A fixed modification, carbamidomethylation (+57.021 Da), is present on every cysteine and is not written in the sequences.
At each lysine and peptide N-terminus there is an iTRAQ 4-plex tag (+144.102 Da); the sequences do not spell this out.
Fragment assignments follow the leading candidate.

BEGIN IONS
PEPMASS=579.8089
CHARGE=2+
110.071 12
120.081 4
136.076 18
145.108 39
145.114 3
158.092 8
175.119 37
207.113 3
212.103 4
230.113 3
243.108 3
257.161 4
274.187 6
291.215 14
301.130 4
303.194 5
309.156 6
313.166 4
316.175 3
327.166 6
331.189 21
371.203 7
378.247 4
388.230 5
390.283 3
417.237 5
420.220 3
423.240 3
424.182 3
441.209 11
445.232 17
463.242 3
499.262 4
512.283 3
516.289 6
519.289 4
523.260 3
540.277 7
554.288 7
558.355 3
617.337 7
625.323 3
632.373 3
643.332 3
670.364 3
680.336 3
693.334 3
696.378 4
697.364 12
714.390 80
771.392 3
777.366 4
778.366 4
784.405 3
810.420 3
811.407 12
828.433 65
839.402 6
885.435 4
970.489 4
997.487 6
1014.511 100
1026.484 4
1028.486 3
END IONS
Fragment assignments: whole tag 145.108; y1-17 158.092; y1 175.119; int. NP 212.103; int. TQ 230.113; int. QN 243.108; y2-17 257.161; y2 274.187; a1 303.194; int. PTQ-18 309.156; int. PTQ 327.166; b1 331.189; y3-17 371.203; y3 388.230; a2 417.237; int. NPTQ 441.209; b2 445.232; y4-17 499.262; y4 516.289; int. PTQNV 540.277; y5 617.337; b4-18 625.323; b4 643.332; y6-18 696.378; y6-17 697.364; y6 714.390; b5 771.392; y7-18 810.420; y7-17 811.407; y7 828.433; b6 885.435
Putative IDs:
  WNPTQNVR, secure
Mods: only the fixed ones
Chemical formula: C48[13C]3H79N16[15N]O14
Monoisotopic mass: 1157.6063 Da
Mass error: -2.7 ppm
Matched intensity: 62%
Backbone bonds with an ion: 7 of 7
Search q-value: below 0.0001
Measured neutral mass: 1157.603 Da
Stretches of unproven order: none

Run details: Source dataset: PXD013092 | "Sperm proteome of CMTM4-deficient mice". The biological material was derived from Mus musculus. Protease for the digest: trypsin. Acquisition was done on Q Exactive.